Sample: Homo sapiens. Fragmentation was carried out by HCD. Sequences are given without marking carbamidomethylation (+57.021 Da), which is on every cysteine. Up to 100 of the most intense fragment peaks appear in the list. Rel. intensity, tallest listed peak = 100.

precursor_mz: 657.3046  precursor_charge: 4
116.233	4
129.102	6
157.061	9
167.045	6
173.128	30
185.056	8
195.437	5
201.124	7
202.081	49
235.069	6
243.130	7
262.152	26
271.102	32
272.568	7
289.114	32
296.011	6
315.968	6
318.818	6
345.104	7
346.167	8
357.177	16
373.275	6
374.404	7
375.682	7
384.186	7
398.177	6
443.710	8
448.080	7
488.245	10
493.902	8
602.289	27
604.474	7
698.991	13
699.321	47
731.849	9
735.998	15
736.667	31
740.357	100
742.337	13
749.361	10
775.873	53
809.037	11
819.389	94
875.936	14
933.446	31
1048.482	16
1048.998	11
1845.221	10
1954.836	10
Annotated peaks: 173.128 (int. SL-CO); 185.056 (b2-NH3); 201.124 (int. SL); 202.081 (b2); 262.152 (y2); 271.102 (b3-H2O); 289.114 (b3); 345.104 (int. NDD); 357.177 (int. LEN); 384.186 (b4-H2O); 443.710 (y7^2+); 488.245 (y4); 493.902 (y13^3+); 602.289 (y5); 698.991 (y19^3+); 699.321 (y19^3+ iso1); 731.849 (y13-NH3^2+); 740.357 (y13^2+); 749.361 (y6); 775.873 (y14^2+); 819.389 (y15^2+); 875.936 (y16^2+); 933.446 (y17^2+)
Best hit: SNSLENDDLSAPGREPGHFNPESR as its M+1 isotope
Est. probability: 0.90
Competing matches: -
Monoisotopic mass: 2624.1851 Da | Matched intensity: 73% | Protein: Leucine-rich repeat flightless-interacting protein 1 (LRRFIP1, Q32MZ4)